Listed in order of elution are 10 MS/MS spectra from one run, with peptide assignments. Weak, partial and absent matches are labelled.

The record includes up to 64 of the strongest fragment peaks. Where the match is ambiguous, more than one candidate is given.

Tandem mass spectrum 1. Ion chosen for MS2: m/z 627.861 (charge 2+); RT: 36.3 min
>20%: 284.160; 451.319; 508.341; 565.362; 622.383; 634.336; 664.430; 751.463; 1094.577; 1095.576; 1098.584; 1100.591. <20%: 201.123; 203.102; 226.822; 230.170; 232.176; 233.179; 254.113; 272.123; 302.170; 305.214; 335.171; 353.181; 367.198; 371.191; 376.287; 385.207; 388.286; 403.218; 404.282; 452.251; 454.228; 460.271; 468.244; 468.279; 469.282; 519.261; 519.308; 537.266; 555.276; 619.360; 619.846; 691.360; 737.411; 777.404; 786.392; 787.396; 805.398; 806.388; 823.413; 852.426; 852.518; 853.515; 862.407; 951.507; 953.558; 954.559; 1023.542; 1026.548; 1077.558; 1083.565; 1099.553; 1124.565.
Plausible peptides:
1. TTVTTSVGGK(tmtpro), 99%
Elemental formula: C47[13C]7H96N12[15N]2O19
Share of listed intensity explained: 31%
Interpreted peaks: 451.319 y1 +K(tmtpro); 508.341 y2 +G; 565.362 y3 +G; 664.430 y4 +V; 751.463 y5 +S; 852.518 y6 +T; 953.558 y7 +T; 203.102 b2 +TT; 302.170 b3 +V; 403.218 b4 +T; 468.279 y7-H2O++; 284.160 b3-H2O; 385.207 b4-H2O; 786.392 b9-H2O; 305.214 intact tag

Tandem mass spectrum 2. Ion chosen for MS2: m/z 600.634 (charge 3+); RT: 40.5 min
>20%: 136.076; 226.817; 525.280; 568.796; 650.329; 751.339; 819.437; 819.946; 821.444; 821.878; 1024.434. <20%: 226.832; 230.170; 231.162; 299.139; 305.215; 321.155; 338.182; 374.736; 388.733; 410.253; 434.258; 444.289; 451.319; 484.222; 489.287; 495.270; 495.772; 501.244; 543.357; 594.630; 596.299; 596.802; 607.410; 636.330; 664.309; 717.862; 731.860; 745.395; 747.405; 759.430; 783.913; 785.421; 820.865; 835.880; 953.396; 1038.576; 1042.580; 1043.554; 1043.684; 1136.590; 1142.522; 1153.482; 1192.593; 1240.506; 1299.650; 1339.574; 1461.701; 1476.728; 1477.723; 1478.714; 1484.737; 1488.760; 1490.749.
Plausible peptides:
1. (tmtpro)-RVSQ(deam)ASDSYYYR, 99%
Elemental formula: C73[13C]7H119N19[15N]2O26
Share of listed intensity explained: 42%
Interpreted peaks: 338.182 y2 +YR; 501.244 y3 +Y; 664.309 y4 +Y; 751.339 y5 +S; 953.396 y7 +SD; 1024.434 y8 +A; 1153.482 y9 +Q(deam); 1240.506 y10 +S; 1339.574 y11 +V; 231.162 b1++ +(tmtpro)-R; 388.733 b4++ +VSQ(deam); 525.280 b7++ +ASD; 1136.590 b8 +S; 568.796 b8++; 1299.650 b9 +Y; 650.329 b9++; 731.860 b10++ +Y; 321.155 y2-NH3; 484.222 y3-NH3; 543.357 b2-NH3; 759.430 b4-NH3; 594.630 p-H2O+++; 136.076 Y immonium; 305.215 intact tag

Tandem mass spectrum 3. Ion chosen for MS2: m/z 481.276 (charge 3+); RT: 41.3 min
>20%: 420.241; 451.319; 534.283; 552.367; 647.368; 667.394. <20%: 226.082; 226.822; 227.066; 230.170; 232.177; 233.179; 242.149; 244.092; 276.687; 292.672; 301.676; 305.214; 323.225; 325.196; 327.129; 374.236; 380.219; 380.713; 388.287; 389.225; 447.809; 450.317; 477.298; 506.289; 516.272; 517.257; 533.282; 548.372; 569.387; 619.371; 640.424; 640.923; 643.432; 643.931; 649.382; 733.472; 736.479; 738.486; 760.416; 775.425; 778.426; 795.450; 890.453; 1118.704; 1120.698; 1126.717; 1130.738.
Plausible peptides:
1. (tmtpro)-N(deam)NLQDTK(tmtpro), 98%
Elemental formula: C49[13C]14H106N12[15N]4O21
Share of listed intensity explained: 71%
Interpreted peaks: 451.319 y1 +K(tmtpro); 552.367 y2 +T; 276.687 y2++; 667.394 y3 +D; 795.450 y4 +Q; 420.241 b1 +(tmtpro)-N(deam); 534.283 b2 +N; 647.368 b3 +L; 775.425 b4 +Q; 890.453 b5 +D; 649.382 y3-H2O; 325.196 y3-H2O++; 778.426 y4-NH3; 389.225 y4-H2O++; 516.272 b2-H2O; 517.257 b2-NH3; 506.289 a2; 619.371 a3; 242.149 int LQ; 244.092 int QD; 305.214 intact tag

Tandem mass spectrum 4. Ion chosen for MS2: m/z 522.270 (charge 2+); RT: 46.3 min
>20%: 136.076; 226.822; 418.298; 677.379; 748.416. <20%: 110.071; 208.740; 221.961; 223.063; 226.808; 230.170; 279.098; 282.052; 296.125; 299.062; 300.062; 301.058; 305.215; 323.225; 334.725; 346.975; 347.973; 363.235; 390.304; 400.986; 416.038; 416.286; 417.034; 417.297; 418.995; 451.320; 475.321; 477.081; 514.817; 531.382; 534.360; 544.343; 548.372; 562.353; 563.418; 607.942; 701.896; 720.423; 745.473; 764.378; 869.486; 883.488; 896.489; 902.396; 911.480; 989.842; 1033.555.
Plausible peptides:
1. (tmtpro)-IGSDAYN, 98%
Elemental formula: C39[13C]7H71N9[15N]2O16
Share of listed intensity explained: 60%
Interpreted peaks: 296.125 y2 +YN; 418.298 b1 +(tmtpro)-I; 475.321 b2 +G; 562.353 b3 +S; 677.379 b4 +D; 748.416 b5 +A; 911.480 b6 +Y; 279.098 y2-NH3; 544.343 b3-H2O; 390.304 a1; 534.360 a3; 720.423 a5; 883.488 a6; 136.076 Y immonium; 305.215 intact tag

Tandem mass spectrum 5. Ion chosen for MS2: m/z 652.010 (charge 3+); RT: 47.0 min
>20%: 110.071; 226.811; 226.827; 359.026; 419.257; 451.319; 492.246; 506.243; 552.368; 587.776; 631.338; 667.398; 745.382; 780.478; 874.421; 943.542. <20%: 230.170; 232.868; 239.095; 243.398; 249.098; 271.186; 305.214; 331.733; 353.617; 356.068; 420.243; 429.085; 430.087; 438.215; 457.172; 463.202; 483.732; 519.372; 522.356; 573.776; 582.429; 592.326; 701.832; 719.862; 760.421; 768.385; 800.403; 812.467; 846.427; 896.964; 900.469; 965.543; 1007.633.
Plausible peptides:
1. (tmtpro)-NPN(deam)NEHYLDTK(tmtpro), 95%
Elemental formula: C73[13C]14H134N18[15N]4O28
Share of listed intensity explained: 58%
Interpreted peaks: 451.319 y1 +K(tmtpro); 552.368 y2 +T; 667.398 y3 +D; 780.478 y4 +L; 943.542 y5 +Y; 719.862 y9++; 768.385 y10++ +P; 419.257 b1 +(tmtpro)-N; 631.338 b3 +PN(deam); 745.382 b4 +N; 874.421 b5 +E; 506.243 b6++ +H; 587.776 b7++ +Y; 701.832 b9++ +LD; 846.427 a5; 110.071 H immonium; 305.214 intact tag

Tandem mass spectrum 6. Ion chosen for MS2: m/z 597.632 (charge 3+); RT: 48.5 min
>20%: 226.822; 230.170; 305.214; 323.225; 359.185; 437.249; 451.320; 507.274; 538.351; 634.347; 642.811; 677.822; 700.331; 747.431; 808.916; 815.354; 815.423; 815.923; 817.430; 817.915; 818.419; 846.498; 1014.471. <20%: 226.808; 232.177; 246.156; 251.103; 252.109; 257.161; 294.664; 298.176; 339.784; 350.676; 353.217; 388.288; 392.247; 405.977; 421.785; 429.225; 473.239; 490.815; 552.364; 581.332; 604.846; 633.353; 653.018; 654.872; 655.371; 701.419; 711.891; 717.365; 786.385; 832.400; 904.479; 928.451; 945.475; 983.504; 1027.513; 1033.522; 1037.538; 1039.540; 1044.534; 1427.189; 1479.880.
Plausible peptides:
1. (tmtpro)-SN(deam)NRPMAYDYVR, 50%
Interpreted peaks: 437.249 y3 +YVR; 786.385 y6 +AYD; 1014.471 y8 +PM; 642.811 y10++ +NR; 700.331 y11++ +N(deam); 392.247 b1 +(tmtpro)-S; 507.274 b2 +N(deam); 677.822 b9++; 257.161 y2-NH3; 429.225 b5-NH3++; 305.214 intact tag

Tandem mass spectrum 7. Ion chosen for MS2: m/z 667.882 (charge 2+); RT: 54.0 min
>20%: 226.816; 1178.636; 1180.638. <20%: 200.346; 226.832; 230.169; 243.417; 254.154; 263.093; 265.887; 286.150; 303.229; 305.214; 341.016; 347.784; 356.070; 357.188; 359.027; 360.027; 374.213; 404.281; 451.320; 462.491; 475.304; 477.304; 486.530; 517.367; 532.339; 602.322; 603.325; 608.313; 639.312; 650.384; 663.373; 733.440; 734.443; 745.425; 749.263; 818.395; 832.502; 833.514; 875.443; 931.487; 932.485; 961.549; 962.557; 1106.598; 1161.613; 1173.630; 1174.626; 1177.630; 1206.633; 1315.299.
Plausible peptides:
1. (tmtpro)-VISQ(deam)VEAQR, 70%
Interpreted peaks: 374.213 y3 +AQR; 602.322 y5 +VE; 818.395 y7 +SQ(deam); 931.487 y8 +I; 404.281 b1 +(tmtpro)-V; 517.367 b2 +I; 733.440 b4 +SQ(deam); 832.502 b5 +V; 961.549 b6 +E; 286.150 y2-NH3; 357.188 y3-NH3; 305.214 intact tag

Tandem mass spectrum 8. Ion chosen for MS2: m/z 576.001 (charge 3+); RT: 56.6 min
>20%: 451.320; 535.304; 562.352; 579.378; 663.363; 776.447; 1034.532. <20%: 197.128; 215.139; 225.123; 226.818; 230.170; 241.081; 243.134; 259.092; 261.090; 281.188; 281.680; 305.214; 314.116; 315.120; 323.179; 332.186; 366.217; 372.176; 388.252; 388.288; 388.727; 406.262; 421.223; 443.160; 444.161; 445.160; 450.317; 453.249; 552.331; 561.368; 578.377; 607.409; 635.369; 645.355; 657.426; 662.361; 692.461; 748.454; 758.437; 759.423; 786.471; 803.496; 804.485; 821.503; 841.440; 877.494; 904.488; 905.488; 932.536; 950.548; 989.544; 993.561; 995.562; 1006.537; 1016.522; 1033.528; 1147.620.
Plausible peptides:
1. (tmtpro)-TQ(deam)QIEELQK(tmtpro), 98%
Elemental formula: C63[13C]14H130N14[15N]4O25
Share of listed intensity explained: 79%
Interpreted peaks: 451.320 y1 +K(tmtpro); 579.378 y2 +Q; 692.461 y3 +L; 821.503 y4 +E; 950.548 y5 +E; 406.262 b1 +(tmtpro)-T; 535.304 b2 +Q(deam); 663.363 b3 +Q; 776.447 b4 +I; 905.488 b5 +E; 1034.532 b6 +E; 1147.620 b7 +L; 561.368 y2-H2O; 562.352 y2-NH3; 281.680 y2-NH3++; 803.496 y4-H2O; 804.485 y4-NH3; 932.536 y5-H2O; 645.355 b3-H2O; 758.437 b4-H2O; 759.423 b4-NH3; 1016.522 b6-H2O; 635.369 a3; 748.454 a4; 877.494 a5; 1006.537 a6; 215.139 int IE-CO; 225.123 int IE-H2O; 241.081 int EE-H2O; 243.134 int IE; 259.092 int EE; 372.176 int IEE; 305.214 intact tag

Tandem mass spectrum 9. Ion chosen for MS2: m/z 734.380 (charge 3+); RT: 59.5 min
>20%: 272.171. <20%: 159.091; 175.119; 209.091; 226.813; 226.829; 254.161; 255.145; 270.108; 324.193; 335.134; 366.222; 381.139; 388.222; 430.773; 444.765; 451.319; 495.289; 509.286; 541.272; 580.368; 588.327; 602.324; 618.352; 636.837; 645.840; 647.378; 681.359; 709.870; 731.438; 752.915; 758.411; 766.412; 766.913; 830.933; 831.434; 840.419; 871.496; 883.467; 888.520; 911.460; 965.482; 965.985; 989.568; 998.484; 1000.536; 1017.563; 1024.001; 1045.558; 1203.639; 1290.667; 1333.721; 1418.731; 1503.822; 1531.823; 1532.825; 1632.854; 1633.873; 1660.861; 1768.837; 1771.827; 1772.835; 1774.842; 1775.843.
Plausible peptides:
1. (tmtpro)-RADQIQ(deam)WSAGIEPGDPR, 99%
Elemental formula: C89[13C]7H150N26[15N]2O31
Share of listed intensity explained: 84%
Interpreted peaks: 175.119 y1 +R; 272.171 y2 +P; 541.272 y5 +PGD; 840.419 y8 +GIE; 911.460 y9 +A; 998.484 y10 +S; 647.378 b3 +(tmtpro)-RAD; 324.193 b3++; 388.222 b4++ +Q; 888.520 b5 +I; 444.765 b5++; 1017.563 b6 +Q(deam); 509.286 b6++; 1203.639 b7 +W; 602.324 b7++; 1290.667 b8 +S; 645.840 b8++; 681.359 b9++ +A; 1418.731 b10 +G; 709.870 b10++; 1531.823 b11 +I; 766.412 b11++; 1660.861 b12 +E; 830.933 b12++; 965.482 b15++ +PGD; 254.161 y2-H2O; 255.145 y2-NH3; 758.411 b4-NH3; 871.496 b5-NH3; 1000.536 b6-NH3; 636.837 b8-H2O++; 989.568 a6; 1503.822 a11; 1632.854 a12; 270.108 int PGD; 159.091 W immonium; 766.913 b11++ iso1; 831.434 b12++ iso1; 965.985 b15++ iso1; 1532.825 b11 iso1

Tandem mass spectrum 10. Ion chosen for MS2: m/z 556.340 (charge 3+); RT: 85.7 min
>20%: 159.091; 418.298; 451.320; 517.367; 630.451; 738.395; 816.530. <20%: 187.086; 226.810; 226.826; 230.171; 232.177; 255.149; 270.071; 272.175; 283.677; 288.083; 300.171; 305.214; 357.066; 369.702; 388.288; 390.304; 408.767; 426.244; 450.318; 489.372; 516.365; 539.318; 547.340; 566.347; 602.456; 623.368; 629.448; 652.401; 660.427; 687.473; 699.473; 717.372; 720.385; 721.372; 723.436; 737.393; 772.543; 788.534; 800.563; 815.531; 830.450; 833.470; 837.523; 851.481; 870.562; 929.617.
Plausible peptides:
1. (tmtpro)-LVIWIN(deam)GDK(tmtpro), 90%
Elemental formula: C66[13C]14H129N13[15N]4O20
Share of listed intensity explained: 85%
Interpreted peaks: 451.320 y1 +K(tmtpro); 566.347 y2 +D; 283.677 y2++; 623.368 y3 +G; 738.395 y4 +N(deam); 369.702 y4++; 851.481 y5 +I; 426.244 y5++; 418.298 b1 +(tmtpro)-L; 517.367 b2 +V; 630.451 b3 +I; 816.530 b4 +W; 929.617 b5 +I; 720.385 y4-H2O; 721.372 y4-NH3; 833.470 y5-H2O; 390.304 a1; 489.372 a2; 602.456 a3; 788.534 a4; 272.175 int IW-CO; 288.083 int N(deam)GD; 300.171 int IW; 159.091 W immonium; 305.214 intact tag

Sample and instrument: Peptides were produced with trypsin as the protease. The instrument used was Orbitrap Fusion Lumos.